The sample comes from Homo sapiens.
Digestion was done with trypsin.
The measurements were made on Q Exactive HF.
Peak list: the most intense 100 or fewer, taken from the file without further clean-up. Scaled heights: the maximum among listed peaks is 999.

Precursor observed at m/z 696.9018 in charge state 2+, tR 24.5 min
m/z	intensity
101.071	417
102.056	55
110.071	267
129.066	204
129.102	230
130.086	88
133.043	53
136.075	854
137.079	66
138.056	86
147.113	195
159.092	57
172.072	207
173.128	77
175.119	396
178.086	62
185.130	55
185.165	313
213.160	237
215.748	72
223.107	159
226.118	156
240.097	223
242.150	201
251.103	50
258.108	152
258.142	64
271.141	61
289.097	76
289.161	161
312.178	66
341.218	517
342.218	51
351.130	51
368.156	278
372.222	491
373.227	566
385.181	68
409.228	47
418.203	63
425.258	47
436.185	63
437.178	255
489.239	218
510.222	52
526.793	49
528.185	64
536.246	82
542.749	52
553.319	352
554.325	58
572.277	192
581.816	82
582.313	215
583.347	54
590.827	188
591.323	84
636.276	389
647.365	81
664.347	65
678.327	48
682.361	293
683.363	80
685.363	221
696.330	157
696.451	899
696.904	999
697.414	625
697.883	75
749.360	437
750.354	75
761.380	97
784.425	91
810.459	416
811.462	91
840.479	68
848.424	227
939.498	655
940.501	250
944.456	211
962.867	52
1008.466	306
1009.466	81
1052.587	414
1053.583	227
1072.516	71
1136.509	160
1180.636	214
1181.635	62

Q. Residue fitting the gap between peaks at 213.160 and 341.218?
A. Gap: 128.058 | Match: glutamine (Q) | Residue mass: 128.059

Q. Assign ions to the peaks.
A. y1 +R at 175.119 | y2 +H at 312.178 | y3 +I at 425.258 | y5 +GA at 553.319 | y6 +E at 682.361 | y7 +K at 810.459 | y8 +E at 939.498 | y9 +I at 1052.587 | y9^2 at 526.793 | y10 +Q at 1180.636 | y10^2 at 590.827 | y11^2 +L at 647.365 | b2 +VL at 213.160 | b3 +Q at 341.218 | b5 +IE at 583.347 | b7 +KE at 840.479 | y6-18 at 664.347 | y10-18^2 at 581.816 | y10-17^2 at 582.313 | a2 at 185.165 | precursor^2 at 696.904 | internal GAI at 242.150 | Q immonium at 101.071 | E immonium at 102.056 | H immonium at 110.071 | y5+i at 554.325 | y10^2+i at 591.323 | y6+i at 683.363 | y7+i at 811.462 | y8+i at 940.501 | y9+i at 1053.583 | y10+i at 1181.635

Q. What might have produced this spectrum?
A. VLQIEKEGAIHR, probability 99%
Looks chimeric with: EQQC[+57.0215]VIM[+15.9949]AENR (2+), giving b2 at 258.108 | y2 at 289.161 | y3 at 418.203 | y4 at 489.239 | y5 at 636.276 | y6 at 749.360 | y7 at 848.424 | y9 at 1136.509